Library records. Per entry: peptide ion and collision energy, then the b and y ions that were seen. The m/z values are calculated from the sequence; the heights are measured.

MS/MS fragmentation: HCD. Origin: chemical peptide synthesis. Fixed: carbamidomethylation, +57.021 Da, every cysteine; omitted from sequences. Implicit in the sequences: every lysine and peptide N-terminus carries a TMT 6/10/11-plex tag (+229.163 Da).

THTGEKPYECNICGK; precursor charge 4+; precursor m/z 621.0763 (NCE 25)
> mz 297.168 abund 162 "y3 2+"
> mz 353.710 abund 54 "y4 2+"
> mz 371.554 abund 27 "b6 3+"
> mz 376.276 abund 54 "y1"
> mz 378.198 abund 14 "b5 2+"
> mz 433.297 abund 446 "y2"
> mz 458.259 abund 27 "b8 3+"
> mz 468.277 abund 27 "b2"
> mz 490.746 abund 14 "y6 2+"
> mz 501.273 abund 68 "b9 3+"
> mz 554.617 abund 122 "b10 3+"
> mz 556.827 abund 203 "b6 2+"
> mz 592.631 abund 703 "b11 3+"
> mz 593.328 abund 1000 "y3"
> mz 630.326 abund 459 "b12 3+"
> mz 683.669 abund 68 "b13 3+"
> mz 685.326 abund 27 "y9 2+"
> mz 686.885 abund 41 "b8 2+"
> mz 706.412 abund 81 "y4"
> mz 751.406 abund 108 "b9 2+"
> mz 820.455 abund 27 "y5"
> mz 831.422 abund 68 "b10 2+"
> mz 888.443 abund 365 "b11 2+"
> mz 944.985 abund 149 "b12 2+"

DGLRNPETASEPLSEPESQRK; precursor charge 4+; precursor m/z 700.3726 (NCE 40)
> mz 330.721 abund 20 "y3 2+"
> mz 336.206 abund 173 "b4 2+"
> mz 345.197 abund 92 "b1"
> mz 374.237 abund 133 "y4 2+"
> mz 376.276 abund 138 "y1"
> mz 393.227 abund 87 "b5 2+"
> mz 402.219 abund 41 "b2"
> mz 438.759 abund 10 "y5 2+"
> mz 441.753 abund 5 "b6 2+"
> mz 467.263 abund 10 "y10 3+"
> mz 487.285 abund 510 "y6 2+"
> mz 506.275 abund 107 "b7 2+"
> mz 551.806 abund 26 "y7 2+"
> mz 556.799 abund 77 "b8 2+"
> mz 592.317 abund 92 "b9 2+"
> mz 595.322 abund 92 "y8 2+"
> mz 635.833 abund 143 "b10 2+"
> mz 651.864 abund 61 "y9 2+"
> mz 660.435 abund 10 "y3"
> mz 671.404 abund 20 "b4"
> mz 700.354 abund 1000 "b11 2+"
> mz 747.467 abund 31 "y4"
> mz 748.881 abund 122 "b12 2+"
> mz 764.912 abund 26 "y11 2+"
> mz 785.447 abund 20 "b5"
> mz 805.423 abund 71 "b13 2+"
> mz 808.428 abund 66 "y12 2+"
> mz 818.764 abund 56 "y20 3+"
> mz 843.947 abund 41 "y13 2+"
> mz 848.939 abund 46 "b14 2+"
> mz 894.470 abund 51 "y14 2+"
> mz 913.460 abund 51 "b15 2+"
> mz 958.992 abund 5 "y15 2+"
> mz 973.563 abund 128 "y6"
> mz 1007.518 abund 31 "y16 2+"
> mz 1011.542 abund 20 "b7"
> mz 1026.508 abund 10 "b17 2+"
> mz 1064.540 abund 5 "y17 2+"
> mz 1102.605 abund 20 "y7"
> mz 1183.627 abund 15 "b9"
> mz 1189.637 abund 51 "y8"
> mz 1270.659 abund 15 "b10"
> mz 1302.721 abund 10 "y9"

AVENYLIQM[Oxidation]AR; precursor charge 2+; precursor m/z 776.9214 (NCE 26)
> mz 175.119 abund 562 "y1"
> mz 246.156 abund 188 "y2"
> mz 301.207 abund 938 "b1"
> mz 393.191 abund 62 "y3"
> mz 400.276 abund 688 "b2"
> mz 521.250 abund 188 "y4"
> mz 529.318 abund 625 "b3"
> mz 634.334 abund 125 "y5"
> mz 643.361 abund 375 "b4"
> mz 747.418 abund 188 "y6"
> mz 806.425 abund 625 "b5"
> mz 910.482 abund 125 "y7"
> mz 919.509 abund 938 "b6"
> mz 1024.524 abund 375 "y8"
> mz 1032.593 abund 1000 "b7"
> mz 1153.567 abund 375 "y9"
> mz 1160.651 abund 375 "b8"
> mz 1252.635 abund 438 "y10"
> mz 1378.724 abund 188 "b10"

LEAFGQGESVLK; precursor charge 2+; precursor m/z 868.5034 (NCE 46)
> mz 343.254 abund 500 "b1"
> mz 376.276 abund 390 "y1"
> mz 472.297 abund 1000 "b2"
> mz 489.360 abund 230 "y2"
> mz 543.334 abund 460 "b3"
> mz 588.428 abund 60 "y3"
> mz 675.460 abund 70 "y4"
> mz 690.402 abund 200 "b4"
> mz 747.424 abund 140 "b5"
> mz 804.503 abund 20 "y5"
> mz 861.524 abund 40 "y6"
> mz 875.482 abund 90 "b6"
> mz 932.504 abund 60 "b7"
> mz 1046.604 abund 20 "y8"
> mz 1061.547 abund 80 "b8"
> mz 1148.578 abund 30 "b9"

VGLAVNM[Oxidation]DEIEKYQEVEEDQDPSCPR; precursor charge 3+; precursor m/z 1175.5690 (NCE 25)
> mz 272.172 abund 40 "y2"
> mz 329.239 abund 70 "b1"
> mz 432.202 abund 20 "y3"
> mz 499.344 abund 30 "b3"
> mz 570.381 abund 40 "b4"
> mz 616.287 abund 1000 "y5"
> mz 669.450 abund 50 "b5"
> mz 859.373 abund 220 "y7"
> mz 887.495 abund 30 "b12 2+"
> mz 969.026 abund 50 "b13 2+"
> mz 974.400 abund 40 "y8"
> mz 1033.056 abund 50 "b14 2+"
> mz 1045.555 abund 80 "b8"
> mz 1054.991 abund 40 "y15 2+"
> mz 1097.577 abund 70 "b15 2+"
> mz 1103.442 abund 20 "y9"
> mz 1119.513 abund 30 "y16 2+"
> mz 1147.111 abund 50 "b16 2+"
> mz 1211.632 abund 60 "b17 2+"
> mz 1232.485 abund 50 "y10"
> mz 1240.576 abund 90 "y18 2+"
> mz 1276.154 abund 40 "b18 2+"
> mz 1331.553 abund 40 "y11"
> mz 1333.667 abund 210 "b19 2+"
> mz 1428.629 abund 20 "y21 2+"
> mz 1455.210 abund 680 "b21 2+"
> mz 1598.734 abund 30 "y25 2+"

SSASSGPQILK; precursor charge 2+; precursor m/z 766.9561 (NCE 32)
> mz 317.202 abund 300 "b1"
> mz 376.276 abund 1000 "y1"
> mz 404.234 abund 280 "b2"
> mz 414.281 abund 20 "y5 2+"
> mz 475.271 abund 370 "b3"
> mz 489.360 abund 690 "y2"
> mz 562.303 abund 410 "b4"
> mz 602.444 abund 250 "y3"
> mz 649.335 abund 400 "b5"
> mz 706.357 abund 500 "b6"
> mz 730.502 abund 40 "y4"
> mz 803.410 abund 20 "b7"
> mz 827.555 abund 370 "y5"
> mz 884.577 abund 430 "y6"
> mz 931.468 abund 500 "b8"
> mz 971.609 abund 320 "y7"
> mz 1044.552 abund 500 "b9"
> mz 1058.641 abund 330 "y8"
> mz 1129.678 abund 180 "y9"
> mz 1157.636 abund 420 "b10"
> mz 1216.710 abund 200 "y10"

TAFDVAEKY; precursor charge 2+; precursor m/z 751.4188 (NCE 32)
> mz 182.081 abund 10 "y1"
> mz 331.218 abund 260 "b1"
> mz 402.255 abund 250 "b2"
> mz 539.339 abund 330 "y2"
> mz 549.323 abund 160 "b3"
> mz 660.882 abund 540 "b8 2+"
> mz 664.350 abund 1000 "b4"
> mz 668.382 abund 230 "y3"
> mz 739.419 abund 380 "y4"
> mz 763.419 abund 330 "b5"
> mz 834.456 abund 250 "b6"
> mz 838.487 abund 700 "y5"
> mz 953.514 abund 280 "y6"
> mz 963.498 abund 320 "b7"
> mz 1100.583 abund 280 "y7"
> mz 1171.620 abund 340 "y8"

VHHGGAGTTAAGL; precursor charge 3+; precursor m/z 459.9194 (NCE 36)
> mz 132.102 abund 904 "y1"
> mz 189.123 abund 1000 "y2"
> mz 260.160 abund 77 "y3"
> mz 302.182 abund 135 "b3 2+"
> mz 329.239 abund 135 "b1"
> mz 330.693 abund 269 "b4 2+"
> mz 331.198 abund 58 "y4"
> mz 359.203 abund 481 "b5 2+"
> mz 394.722 abund 539 "b6 2+"
> mz 423.233 abund 769 "b7 2+"
> mz 432.245 abund 19 "y5"
> mz 466.298 abund 481 "b2"
> mz 473.756 abund 327 "b8 2+"
> mz 524.280 abund 442 "b9 2+"
> mz 559.799 abund 308 "b10 2+"
> mz 595.317 abund 58 "b11 2+"
> mz 603.356 abund 250 "b3"
> mz 623.828 abund 38 "b12 2+"
> mz 660.378 abund 96 "b4"
> mz 788.436 abund 77 "b6"
> mz 845.458 abund 77 "b7"

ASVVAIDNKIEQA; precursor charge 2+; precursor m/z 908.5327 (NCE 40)
> mz 301.207 abund 580 "b1"
> mz 388.239 abund 1000 "b2"
> mz 487.308 abund 960 "b3"
> mz 586.376 abund 750 "b4"
> mz 657.413 abund 610 "b5"
> mz 678.916 abund 250 "b9 2+"
> mz 735.458 abund 70 "b10 2+"
> mz 770.497 abund 180 "b6"
> mz 799.980 abund 90 "b11 2+"
> mz 817.498 abund 70 "y5"
> mz 864.009 abund 20 "b12 2+"
> mz 885.524 abund 280 "b7"
> mz 931.541 abund 190 "y6"
> mz 999.567 abund 80 "b8"
> mz 1046.568 abund 60 "y7"
> mz 1159.652 abund 50 "y8"
> mz 1230.689 abund 50 "y9"
> mz 1329.758 abund 40 "y10"
> mz 1428.826 abund 20 "y11"